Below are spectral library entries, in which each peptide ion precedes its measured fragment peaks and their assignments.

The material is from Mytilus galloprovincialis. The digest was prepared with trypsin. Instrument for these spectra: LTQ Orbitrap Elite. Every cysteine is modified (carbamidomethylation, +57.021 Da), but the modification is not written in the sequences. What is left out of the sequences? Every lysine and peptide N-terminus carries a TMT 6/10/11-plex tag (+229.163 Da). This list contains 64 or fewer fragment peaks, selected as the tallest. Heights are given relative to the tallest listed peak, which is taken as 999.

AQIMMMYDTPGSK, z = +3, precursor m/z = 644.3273
104.052 317 Imm-M
110.070 502
120.080 131
136.075 722 Imm-Y
153.101 50
173.127 127
175.118 107
181.095 70
187.088 47
201.122 77
221.090 47
223.213 82
225.097 97
230.168 640 intact tag
232.139 144
235.117 54
248.179 414
251.246 465
253.253 473
257.253 474
257.266 420
259.259 557
259.272 560
267.113 55
279.096 66 YD internal
301.206 136 b1
303.220 61
315.174 59
331.215 261
376.273 197 y1
401.267 77 a2
408.223 55 y6-18^2+
429.263 712 b2
463.304 140 y2
488.246 48
489.282 88
491.279 52
502.315 74 y3-18
514.352 175 a3
520.326 457 y3
542.346 794 b3
548.280 72
602.363 66
617.377 434 y4
673.386 999 b4
724.384 74
776.427 78 a5
804.426 482 b5
815.436 81 y6-18
818.864 50
935.461 60 b6
1134.687 57
1192.475 47
1256.227 61
1321.625 48
1330.725 52
1408.783 63
1417.790 52
1496.750 51
1573.687 58
1670.192 59
1701.007 56
1792.492 74
1834.328 55
P(correct): 99%

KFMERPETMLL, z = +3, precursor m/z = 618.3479
104.051 142 Imm-M
110.070 102
120.080 100 Imm-F
132.101 98 y1
136.075 65
159.132 47
173.148 47
176.158 49
186.152 45
188.159 73
199.106 77
217.136 89
227.101 114
230.168 601 intact tag
245.184 75 y2
248.179 84
253.240 734
253.252 622
255.246 741
255.259 734
259.260 787
259.273 947
261.267 999
294.215 48 b1^2+
328.148 108 PET internal
329.236 44
353.752 56
367.749 53 b2^2+
376.273 123
419.273 46
430.299 44
459.594 47
559.427 119 a1
561.388 60
615.852 43 b6-17^2+
674.888 57
712.872 57
717.369 315
721.890 61
724.449 52
739.413 77 b8^2+
768.917 83
847.964 53
865.532 147 b3
994.569 232 b4
1105.647 205
1108.651 138
1133.641 664 b5-17
1266.617 104 y10
1331.746 219
1359.738 481 b7-17
1376.765 213 b7
1424.712 60
1426.711 56
1449.816 539
1459.791 137 b8-18
1536.789 80
1537.781 177
1539.771 119
1542.797 128
1544.789 78
1580.858 660
1695.899 126
1697.909 181
P(correct): 99%